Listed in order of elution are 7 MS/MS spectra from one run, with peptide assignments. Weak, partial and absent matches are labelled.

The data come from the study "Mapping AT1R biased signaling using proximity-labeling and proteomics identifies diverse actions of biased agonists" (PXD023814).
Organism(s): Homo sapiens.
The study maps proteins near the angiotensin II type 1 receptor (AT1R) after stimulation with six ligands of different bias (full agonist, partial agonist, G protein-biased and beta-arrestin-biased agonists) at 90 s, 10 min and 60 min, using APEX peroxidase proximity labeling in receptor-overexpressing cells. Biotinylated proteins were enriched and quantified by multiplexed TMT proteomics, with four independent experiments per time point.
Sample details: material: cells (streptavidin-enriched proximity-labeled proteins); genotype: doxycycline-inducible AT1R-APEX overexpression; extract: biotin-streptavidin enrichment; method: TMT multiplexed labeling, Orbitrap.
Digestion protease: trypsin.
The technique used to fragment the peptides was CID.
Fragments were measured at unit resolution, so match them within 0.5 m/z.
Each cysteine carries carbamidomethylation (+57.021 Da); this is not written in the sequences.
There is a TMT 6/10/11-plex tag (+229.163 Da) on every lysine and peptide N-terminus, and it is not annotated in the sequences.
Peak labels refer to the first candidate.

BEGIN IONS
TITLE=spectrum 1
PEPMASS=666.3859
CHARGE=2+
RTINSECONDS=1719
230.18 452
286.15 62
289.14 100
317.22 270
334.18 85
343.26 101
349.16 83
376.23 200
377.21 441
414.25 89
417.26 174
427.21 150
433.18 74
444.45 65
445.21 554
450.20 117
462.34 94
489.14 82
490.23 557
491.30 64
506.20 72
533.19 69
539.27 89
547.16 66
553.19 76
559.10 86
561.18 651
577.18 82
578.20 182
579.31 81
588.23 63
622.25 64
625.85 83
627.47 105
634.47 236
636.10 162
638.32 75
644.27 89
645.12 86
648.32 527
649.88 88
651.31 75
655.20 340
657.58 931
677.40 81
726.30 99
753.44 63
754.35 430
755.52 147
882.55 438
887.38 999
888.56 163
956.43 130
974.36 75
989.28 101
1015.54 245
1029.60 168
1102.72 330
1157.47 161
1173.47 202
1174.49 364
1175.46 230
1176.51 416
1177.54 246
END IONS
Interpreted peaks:
y3 +FQR	450.20
y4 +Q	578.20
y5 +V	677.40
y7 +PL	887.38
y7 2+	444.45
y8 +Q	1015.54
b1 +S	317.22
b2 +Q	445.21
b4 +PL	655.20
b5 +V	754.35
b6 +Q	882.55
b7 +F	1029.60
b8 +Q	1157.47
y2-NH3	286.15
y3-NH3	433.18
b2-H2O	427.21
b4-NH3	638.32
a1	289.14
a2	417.26
parent-H2O 2+	657.58
y4 13C	579.31
b5 13C	755.52
y7 13C	888.56
Call: SQPLVQFQR
Conf.: 99%
Mods: only the fixed ones
Matched intensity: 45%
Bonds covered: 7 of 8

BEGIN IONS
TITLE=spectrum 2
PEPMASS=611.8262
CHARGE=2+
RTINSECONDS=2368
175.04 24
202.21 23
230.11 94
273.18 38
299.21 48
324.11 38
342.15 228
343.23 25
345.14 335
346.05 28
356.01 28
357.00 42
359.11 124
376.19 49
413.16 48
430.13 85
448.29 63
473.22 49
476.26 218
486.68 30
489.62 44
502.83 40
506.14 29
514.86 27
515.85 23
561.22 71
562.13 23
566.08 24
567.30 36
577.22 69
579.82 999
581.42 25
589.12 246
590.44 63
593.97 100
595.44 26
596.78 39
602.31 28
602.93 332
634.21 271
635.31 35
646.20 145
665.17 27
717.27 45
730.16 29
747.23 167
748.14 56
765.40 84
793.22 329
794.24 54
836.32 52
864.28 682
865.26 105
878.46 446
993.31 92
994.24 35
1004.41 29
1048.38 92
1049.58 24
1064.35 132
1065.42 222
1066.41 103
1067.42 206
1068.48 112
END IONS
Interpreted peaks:
y1 +R	175.04
y3 +PS	359.11
y4 +A	430.13
y5 +F	577.22
y6 +G	634.21
y7 +L	747.23
y8 +M	878.46
b1 +D	345.14
b2 +M	476.26
b3 +L	589.12
b4 +G	646.20
b5 +F	793.22
b6 +A	864.28
b8 +PS	1048.38
y3-NH3	342.15
y4-NH3	413.16
a3	561.22
a6	836.32
parent-H2O 2+	602.93
y6 13C	635.31
y7 13C	748.14
b5 13C	794.24
b6 13C	865.26
Call: DMLGFAPSR
Conf.: 99%
Mods: only the fixed ones
Matched intensity: 57%
Bonds covered: 7 of 8

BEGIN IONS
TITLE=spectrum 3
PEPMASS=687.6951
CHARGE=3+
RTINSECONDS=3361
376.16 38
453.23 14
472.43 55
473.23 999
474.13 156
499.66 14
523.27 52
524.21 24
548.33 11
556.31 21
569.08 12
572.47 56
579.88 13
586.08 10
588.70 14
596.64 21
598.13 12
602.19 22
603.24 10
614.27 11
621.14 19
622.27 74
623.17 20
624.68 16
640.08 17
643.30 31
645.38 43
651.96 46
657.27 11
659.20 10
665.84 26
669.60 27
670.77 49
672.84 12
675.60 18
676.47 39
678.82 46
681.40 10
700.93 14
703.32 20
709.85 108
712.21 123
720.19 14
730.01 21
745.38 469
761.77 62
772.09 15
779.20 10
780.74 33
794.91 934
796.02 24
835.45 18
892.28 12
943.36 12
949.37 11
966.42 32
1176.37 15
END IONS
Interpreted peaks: no ion series assigned
Call: none found

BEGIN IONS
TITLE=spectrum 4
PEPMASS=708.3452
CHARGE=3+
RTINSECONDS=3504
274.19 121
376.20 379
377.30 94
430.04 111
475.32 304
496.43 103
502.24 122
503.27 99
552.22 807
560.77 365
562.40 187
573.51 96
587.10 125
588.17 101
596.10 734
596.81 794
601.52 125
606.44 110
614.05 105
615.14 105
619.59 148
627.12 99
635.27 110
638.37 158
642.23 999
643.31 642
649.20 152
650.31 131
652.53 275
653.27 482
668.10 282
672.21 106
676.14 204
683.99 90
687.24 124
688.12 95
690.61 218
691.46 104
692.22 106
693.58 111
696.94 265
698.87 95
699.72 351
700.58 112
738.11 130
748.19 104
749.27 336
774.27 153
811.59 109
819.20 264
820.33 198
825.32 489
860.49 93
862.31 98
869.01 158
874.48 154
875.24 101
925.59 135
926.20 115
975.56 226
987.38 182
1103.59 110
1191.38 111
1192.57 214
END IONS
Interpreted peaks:
y2 +VR	274.19
y5 +M[Oxidation]DL	649.20
b5	862.31
b7 2+ +EE	560.77
b8 +A	1191.38
b8 2+	596.10
b9 2+ +L	653.27
b11 2+ +LG	738.11
b12 2+ +M[Oxidation]	811.59
b13 2+ +D	869.01
b14 2+ +L	925.59
y4 or y9 2+	502.24
Call: EEVCDEEALLGM[Oxidation]DLVR
Conf.: 90%
Mods: oxidation on M12
Matched intensity: 20%
Bonds covered: 8 of 15

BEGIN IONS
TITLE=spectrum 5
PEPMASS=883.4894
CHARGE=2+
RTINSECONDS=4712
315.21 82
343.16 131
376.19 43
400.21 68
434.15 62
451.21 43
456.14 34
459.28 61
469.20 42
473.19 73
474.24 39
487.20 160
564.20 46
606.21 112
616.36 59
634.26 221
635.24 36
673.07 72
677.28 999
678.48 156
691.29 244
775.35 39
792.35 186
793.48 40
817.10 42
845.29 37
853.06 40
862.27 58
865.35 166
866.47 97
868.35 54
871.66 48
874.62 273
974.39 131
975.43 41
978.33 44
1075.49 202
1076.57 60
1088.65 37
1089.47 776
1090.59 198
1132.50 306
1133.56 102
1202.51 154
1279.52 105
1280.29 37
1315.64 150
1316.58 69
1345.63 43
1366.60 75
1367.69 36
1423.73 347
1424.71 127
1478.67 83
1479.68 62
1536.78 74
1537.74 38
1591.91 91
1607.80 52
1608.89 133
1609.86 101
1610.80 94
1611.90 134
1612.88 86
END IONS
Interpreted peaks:
y3 +YLR	451.21
y4 +L	564.20
y5 +L	677.28
y6 +D	792.35
y8 +GE	978.33
y9 +P	1075.49
y10 +G	1132.50
y11 +F	1279.52
y12 +S	1366.60
y13 +G	1423.73
b1 +I	343.16
b2 +G	400.21
b3 +S	487.20
b4 +F	634.26
b5 +G	691.29
b7 +PG	845.29
b8 +E	974.39
b9 +D	1089.47
b10 +L	1202.51
b11 +L	1315.64
b12 +Y	1478.67
y3-NH3	434.15
y6-NH3	775.35
b3-H2O	469.20
b4-H2O	616.36
a1	315.21
a3	459.28
a4	606.21
parent-H2O 2+	874.62
b4 13C	635.24
y6 13C	793.48
b8 13C	975.43
y9 13C	1076.57
b9 13C	1090.59
y10 13C	1133.56
b11 13C	1316.58
y12 13C	1367.69
y13 13C	1424.71
b12 13C	1479.68
Call: IGSFGPGEDLLYLR
Conf.: 99%
Mods: only the fixed ones
Matched intensity: 77%
Bonds covered: 12 of 13

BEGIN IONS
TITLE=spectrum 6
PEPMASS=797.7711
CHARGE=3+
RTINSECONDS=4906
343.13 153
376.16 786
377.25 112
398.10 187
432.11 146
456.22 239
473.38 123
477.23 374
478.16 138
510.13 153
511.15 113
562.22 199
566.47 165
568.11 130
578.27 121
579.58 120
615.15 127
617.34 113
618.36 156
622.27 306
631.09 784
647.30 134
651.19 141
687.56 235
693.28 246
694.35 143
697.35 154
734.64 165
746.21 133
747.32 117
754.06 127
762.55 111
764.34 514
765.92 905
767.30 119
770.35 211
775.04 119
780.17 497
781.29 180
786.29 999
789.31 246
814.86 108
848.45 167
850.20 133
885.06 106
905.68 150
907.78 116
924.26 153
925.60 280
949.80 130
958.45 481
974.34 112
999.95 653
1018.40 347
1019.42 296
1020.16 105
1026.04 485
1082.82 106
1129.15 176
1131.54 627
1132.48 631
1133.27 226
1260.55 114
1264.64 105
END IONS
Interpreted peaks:
y1 +K	376.16
y2 +T	477.23
y3 +T	578.27
y4 +D	693.28
y5 +A	764.34
y10	1260.55
y10 2+	631.09
y11 2+ +L	687.56
b5	848.45
b7 +GI	1018.40
b8 +L	1131.54
b13 2+	814.86
b14 2+ +A	850.20
b16 2+ +DT	958.45
y1 13C	377.25
y2 13C	478.16
y4 13C	694.35
Call: VWFADGILPNGEVADTTK
Conf.: 99%
Mods: only the fixed ones
Matched intensity: 34%
Bonds covered: 8 of 17

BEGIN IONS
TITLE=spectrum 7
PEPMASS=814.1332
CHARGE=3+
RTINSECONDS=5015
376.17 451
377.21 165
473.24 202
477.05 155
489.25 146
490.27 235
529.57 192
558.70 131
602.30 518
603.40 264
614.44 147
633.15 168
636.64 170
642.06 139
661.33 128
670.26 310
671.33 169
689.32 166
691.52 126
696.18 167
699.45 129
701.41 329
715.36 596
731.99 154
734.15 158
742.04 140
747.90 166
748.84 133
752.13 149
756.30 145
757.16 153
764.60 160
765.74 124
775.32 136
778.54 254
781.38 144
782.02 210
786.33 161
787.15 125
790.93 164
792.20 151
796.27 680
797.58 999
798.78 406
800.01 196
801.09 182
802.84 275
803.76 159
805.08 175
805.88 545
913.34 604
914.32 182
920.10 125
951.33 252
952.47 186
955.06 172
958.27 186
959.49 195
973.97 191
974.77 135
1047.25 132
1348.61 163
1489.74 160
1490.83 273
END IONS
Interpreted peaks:
y1 +K	376.17
y2 +L	489.25
y3 +L	602.30
y6 +HPD	951.33
y11 2+	742.04
b5	756.30
b7 +SD	958.27
b11 2+	696.18
b12 +V	1489.74
b15 2+ +HPD	920.10
b10 2+ or y15 3+	614.44
y1 13C	377.21
y3 13C	603.40
y6 13C	952.47
Call: QELGVSDVLGYVHPDLLK
Conf.: 90%
Mods: only the fixed ones
Matched intensity: 21%
Bonds covered: 7 of 17